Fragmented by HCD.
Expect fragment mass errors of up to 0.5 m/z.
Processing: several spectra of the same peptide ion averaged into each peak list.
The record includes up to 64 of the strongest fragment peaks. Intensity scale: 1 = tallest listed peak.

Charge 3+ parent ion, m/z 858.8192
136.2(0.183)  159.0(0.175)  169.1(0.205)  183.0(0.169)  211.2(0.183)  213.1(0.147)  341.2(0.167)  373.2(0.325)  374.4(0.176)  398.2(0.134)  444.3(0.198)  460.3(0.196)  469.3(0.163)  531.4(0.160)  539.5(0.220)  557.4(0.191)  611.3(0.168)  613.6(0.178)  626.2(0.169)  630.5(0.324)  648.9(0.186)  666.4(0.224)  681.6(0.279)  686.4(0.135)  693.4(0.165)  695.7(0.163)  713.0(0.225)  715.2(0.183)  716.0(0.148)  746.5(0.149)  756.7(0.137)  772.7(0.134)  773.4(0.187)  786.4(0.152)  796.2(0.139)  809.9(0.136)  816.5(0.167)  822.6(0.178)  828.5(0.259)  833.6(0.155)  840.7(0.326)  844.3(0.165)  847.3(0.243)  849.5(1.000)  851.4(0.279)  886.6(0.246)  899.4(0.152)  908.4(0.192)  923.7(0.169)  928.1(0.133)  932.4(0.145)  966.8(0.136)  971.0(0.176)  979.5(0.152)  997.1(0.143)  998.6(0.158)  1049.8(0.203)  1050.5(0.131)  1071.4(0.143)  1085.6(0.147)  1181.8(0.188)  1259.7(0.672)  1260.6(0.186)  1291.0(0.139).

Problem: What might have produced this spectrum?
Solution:
1. VLLGLAVGVASYTAPLYLSEIAPEK	99%

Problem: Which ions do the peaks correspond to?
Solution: 136.2 imm(Y), 373.2 y3, 444.3 y4, 557.4 y5, 630.5 y11^2, 686.4 y6, 773.4 y7, 822.6 b9, 886.6 y8, 1181.8 y23^2, 1259.7 y11, 1260.6 y11 13C

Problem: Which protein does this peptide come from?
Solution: Galactose-proton symporter (galP, P0AEP1), residues 113 to 137.

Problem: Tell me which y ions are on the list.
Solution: y3, y4, y5, y6, y7, y8, y11 and y23.

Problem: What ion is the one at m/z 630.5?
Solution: m/z: 630.5 | Ion: y11^2 | Description: the last 11 residues (PLYLSEIAPEK), charge 2+